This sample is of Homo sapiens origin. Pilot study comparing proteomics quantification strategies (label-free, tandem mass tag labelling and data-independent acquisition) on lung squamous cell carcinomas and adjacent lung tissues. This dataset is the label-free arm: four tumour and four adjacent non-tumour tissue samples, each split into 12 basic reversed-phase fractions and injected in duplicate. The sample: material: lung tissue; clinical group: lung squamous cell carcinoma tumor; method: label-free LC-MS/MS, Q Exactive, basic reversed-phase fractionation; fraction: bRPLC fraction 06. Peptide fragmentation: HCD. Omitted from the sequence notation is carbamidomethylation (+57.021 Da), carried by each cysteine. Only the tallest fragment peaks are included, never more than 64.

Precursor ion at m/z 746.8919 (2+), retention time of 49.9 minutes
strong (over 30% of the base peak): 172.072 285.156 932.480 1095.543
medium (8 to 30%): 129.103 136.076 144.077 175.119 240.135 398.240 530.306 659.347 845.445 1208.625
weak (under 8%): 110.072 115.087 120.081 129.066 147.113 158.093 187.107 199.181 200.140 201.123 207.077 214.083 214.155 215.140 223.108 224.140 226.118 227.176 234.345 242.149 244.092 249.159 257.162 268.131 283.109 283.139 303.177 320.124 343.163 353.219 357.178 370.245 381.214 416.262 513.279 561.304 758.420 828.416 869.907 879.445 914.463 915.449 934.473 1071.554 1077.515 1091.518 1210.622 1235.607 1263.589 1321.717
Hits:
- [+43.0058]-QLLYSSVENIQR (confident, 99%)
Formula: C64H105N19O22 | Theoretical neutral mass: 1491.7682 Da
Ion assignments: immonium Y (136.076) | a1 (144.077) | y1-NH3 (158.093) | b1 (172.072) | y1 (175.119) | int. SV (187.107) | int. LL-CO (199.181) | int. IQ-CO (214.155) | int. LL (227.176) | int. IQ (242.149) | int. EN (244.092) | a2 (257.162) | b2-NH3 (268.131) | b2 (285.156) | y2 (303.177) | int. VEN (343.163) | int. ENI (357.178) | a3 (370.245) | b3-NH3 (381.214) | b3 (398.240) | y3 (416.262) | y4-NH3 (513.279) | y4 (530.306) | b4 (561.304) | y5 (659.347) | y6 (758.420) | y7-NH3 (828.416) | y7 (845.445) | y8-H2O (914.463) | y8-NH3 (915.449) | y8 (932.480) | b9 (1077.515) | y9 (1095.543) | y10 (1208.625) | y11 (1321.717)